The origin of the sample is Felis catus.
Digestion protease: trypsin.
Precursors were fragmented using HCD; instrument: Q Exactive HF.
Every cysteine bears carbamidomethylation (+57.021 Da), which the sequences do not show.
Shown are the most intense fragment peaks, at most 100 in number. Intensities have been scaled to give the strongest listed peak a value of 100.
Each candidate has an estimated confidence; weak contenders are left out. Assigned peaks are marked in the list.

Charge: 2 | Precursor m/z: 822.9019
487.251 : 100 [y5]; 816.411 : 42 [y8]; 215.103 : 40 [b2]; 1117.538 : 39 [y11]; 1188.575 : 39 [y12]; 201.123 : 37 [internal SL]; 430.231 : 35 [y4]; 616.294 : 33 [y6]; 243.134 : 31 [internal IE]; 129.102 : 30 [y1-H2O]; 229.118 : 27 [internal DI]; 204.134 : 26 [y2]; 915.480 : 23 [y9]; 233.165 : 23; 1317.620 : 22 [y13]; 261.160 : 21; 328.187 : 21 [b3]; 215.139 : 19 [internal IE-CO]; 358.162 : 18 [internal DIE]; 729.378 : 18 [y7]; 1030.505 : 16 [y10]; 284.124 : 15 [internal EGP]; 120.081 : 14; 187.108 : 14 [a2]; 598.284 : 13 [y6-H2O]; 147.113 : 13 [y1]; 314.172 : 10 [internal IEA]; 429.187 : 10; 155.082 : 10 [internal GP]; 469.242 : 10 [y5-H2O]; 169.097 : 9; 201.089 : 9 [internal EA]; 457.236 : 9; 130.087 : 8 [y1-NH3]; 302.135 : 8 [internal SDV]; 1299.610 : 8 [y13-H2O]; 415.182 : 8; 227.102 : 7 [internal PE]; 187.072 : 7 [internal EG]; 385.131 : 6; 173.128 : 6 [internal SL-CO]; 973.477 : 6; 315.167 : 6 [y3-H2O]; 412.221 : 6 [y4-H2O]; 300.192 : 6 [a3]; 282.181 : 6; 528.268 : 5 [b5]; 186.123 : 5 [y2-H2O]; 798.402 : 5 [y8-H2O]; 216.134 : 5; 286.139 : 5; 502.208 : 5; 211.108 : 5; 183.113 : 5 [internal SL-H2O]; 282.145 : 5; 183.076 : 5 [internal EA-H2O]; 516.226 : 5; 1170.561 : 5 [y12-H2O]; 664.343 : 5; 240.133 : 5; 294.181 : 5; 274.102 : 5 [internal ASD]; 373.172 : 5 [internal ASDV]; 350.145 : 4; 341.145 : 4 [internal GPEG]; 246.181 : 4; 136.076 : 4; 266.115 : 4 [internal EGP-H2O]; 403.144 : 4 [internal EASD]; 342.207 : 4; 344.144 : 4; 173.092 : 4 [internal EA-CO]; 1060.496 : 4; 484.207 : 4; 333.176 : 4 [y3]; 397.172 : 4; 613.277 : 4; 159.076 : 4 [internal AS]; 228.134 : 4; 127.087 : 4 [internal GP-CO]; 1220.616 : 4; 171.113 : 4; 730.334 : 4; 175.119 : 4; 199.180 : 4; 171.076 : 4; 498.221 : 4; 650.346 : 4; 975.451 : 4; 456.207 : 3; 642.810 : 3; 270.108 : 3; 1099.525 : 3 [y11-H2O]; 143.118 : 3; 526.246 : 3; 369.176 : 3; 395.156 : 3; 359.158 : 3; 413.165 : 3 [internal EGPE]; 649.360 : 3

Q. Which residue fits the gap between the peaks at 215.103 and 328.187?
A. The residue mass of leucine or isoleucine (L/I) is 113.084, which matches the gap of 113.084.

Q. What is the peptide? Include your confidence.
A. VDIEASDVSLEGPEGK
Confidence in the match: 99%